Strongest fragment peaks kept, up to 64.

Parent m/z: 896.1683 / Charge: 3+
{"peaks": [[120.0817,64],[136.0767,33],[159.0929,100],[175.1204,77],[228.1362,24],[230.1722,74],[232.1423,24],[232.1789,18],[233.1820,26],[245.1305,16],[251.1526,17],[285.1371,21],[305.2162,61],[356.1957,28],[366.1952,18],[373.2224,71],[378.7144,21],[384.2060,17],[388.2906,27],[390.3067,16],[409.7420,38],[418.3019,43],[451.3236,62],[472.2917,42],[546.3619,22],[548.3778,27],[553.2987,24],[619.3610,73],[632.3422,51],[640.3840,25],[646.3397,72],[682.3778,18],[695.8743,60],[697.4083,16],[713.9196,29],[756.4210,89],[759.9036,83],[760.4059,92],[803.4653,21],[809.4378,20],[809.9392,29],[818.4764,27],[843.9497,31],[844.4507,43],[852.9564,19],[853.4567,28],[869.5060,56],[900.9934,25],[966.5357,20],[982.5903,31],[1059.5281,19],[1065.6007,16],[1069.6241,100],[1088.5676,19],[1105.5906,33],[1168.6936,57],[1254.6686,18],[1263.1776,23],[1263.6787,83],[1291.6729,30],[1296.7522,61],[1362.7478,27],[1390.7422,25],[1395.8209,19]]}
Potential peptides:
1) (tmtpro)-LREDEGTWVQVSLLHFVPTR: 99%
Mods: a TMTpro tag on the N-terminus
Chemical formula: C116[13C]7H193N31[15N]2O34
Calculated mass: 2685.4563 Da
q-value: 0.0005
Organism: Mus musculus
Observed mass: 2685.483 Da
Peak annotations:
| m/z | ion |
|---|---|
| 120.0817 | imm(F) |
| 159.0929 | imm(W) |
| 175.1204 | y1 |
| 228.1362 | y4-17^2 |
| 251.1526 | int(LH) |
| 285.1371 | int(HF) |
| 305.2162 | intact tag |
| 356.1957 | y3-17 |
| 373.2224 | y3 |
| 378.7144 | y6^2 |
| 384.2060 | int(HFV) |
| 390.3067 | a1 |
| 409.7420 | b4^2 |
| 418.3019 | b1 |
| 472.2917 | y4 |
| 553.2987 | b7^2 |
| 619.3610 | y5 |
| 646.3397 | b8^2 |
| 695.8743 | b9^2 |
| 756.4210 | y6 |
| 759.9036 | b10^2 |
| 760.4059 | b10^2 M+1 |
| 809.4378 | b11^2 |
| 809.9392 | b11^2 M+1 |
| 818.4764 | b4 |
| 843.9497 | b12-18^2 |
| 844.4507 | b12-18^2 M+1 |
| 852.9564 | b12^2 |
| 853.4567 | b12^2 M+1 |
| 869.5060 | y7 |
| 982.5903 | y8 |
| 1069.6241 | y9 |
| 1088.5676 | b7-17 |
| 1105.5906 | b7 |
| 1168.6936 | y10 |
| 1263.6787 | a8 |
| 1291.6729 | b8 |
| 1296.7522 | y11 |
| 1362.7478 | a9 |
| 1390.7422 | b9 |
| 1395.8209 | y12 |

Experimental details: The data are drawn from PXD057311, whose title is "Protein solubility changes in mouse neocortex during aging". Species: Mus musculus. The sample: run type: fraction series; material: neocortex; fraction: basic pH fraction 20. Protease for the digest: trypsin. Measured on Orbitrap Exploris 480 (HCD).